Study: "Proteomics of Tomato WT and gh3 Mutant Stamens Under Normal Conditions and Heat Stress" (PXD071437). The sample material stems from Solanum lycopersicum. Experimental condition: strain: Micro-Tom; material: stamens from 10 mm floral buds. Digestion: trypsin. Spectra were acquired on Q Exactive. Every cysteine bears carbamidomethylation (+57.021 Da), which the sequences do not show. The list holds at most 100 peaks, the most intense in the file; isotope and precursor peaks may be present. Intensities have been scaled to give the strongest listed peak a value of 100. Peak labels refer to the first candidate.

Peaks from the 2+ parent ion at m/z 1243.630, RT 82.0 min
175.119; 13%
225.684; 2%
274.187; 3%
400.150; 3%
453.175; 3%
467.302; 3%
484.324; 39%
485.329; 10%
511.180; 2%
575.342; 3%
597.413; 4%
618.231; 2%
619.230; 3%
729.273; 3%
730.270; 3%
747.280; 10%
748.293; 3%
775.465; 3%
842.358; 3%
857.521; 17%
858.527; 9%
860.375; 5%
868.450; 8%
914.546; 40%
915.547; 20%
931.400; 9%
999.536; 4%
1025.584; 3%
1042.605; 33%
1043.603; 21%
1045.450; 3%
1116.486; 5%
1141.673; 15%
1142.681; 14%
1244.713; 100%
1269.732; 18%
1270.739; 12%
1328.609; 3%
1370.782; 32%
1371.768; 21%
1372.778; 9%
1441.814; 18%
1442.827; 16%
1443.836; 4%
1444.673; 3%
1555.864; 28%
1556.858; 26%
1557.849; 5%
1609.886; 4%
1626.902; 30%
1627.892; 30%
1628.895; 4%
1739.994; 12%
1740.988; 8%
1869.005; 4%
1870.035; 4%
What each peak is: 175.119 y(1) | 274.187 y(2) | 484.324 y(4) | 597.413 y(5) | 857.521 y(7) | 914.546 y(8) | 1042.605 y(9) | 1141.673 y(10) | 1269.732 y(11) | 1370.782 y(12) | 1441.814 y(13) | 1555.864 y(14) | 1626.902 y(15) | 1739.994 y(16) | 1869.005 y(17) | 999.536 y(18)^2+ | 618.231 b(7) | 747.280 b(8) | 860.375 b(9) | 931.400 b(10) | 1045.450 b(11) | 1116.486 b(12) | 1444.673 b(15) | 467.302 y(4)-17 | 1025.584 y(9)-17 | 1609.886 y(15)-17 | 400.150 b(5)-18 | 729.273 b(8)-18 | 842.358 b(9)-18 | 485.329 y(4) isotope | 730.270 b(8)-18 isotope | 858.527 y(7) isotope | 915.547 y(8) isotope | 1043.603 y(9) isotope | 1142.681 y(10) isotope | 1270.739 y(11) isotope | 1442.827 y(13) isotope | 1443.836 y(13) 2nd isotope | 1556.858 y(14) isotope | 1557.849 y(14) 2nd isotope | 1627.892 y(15) isotope | 1628.895 y(15) 2nd isotope | 1740.988 y(16) isotope
Call: AGDSSAEELANATQVQGPYLPIVR - 99%
Molecular formula: C107H172N30O38
Calculated monoisotopic mass: 2485.2449 Da
Matched intensity: 77%
Bond coverage: 16 of 23
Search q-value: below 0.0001
Protein: 60S ribosomal protein L13 (LOC101262297, A0A3Q7JCM5)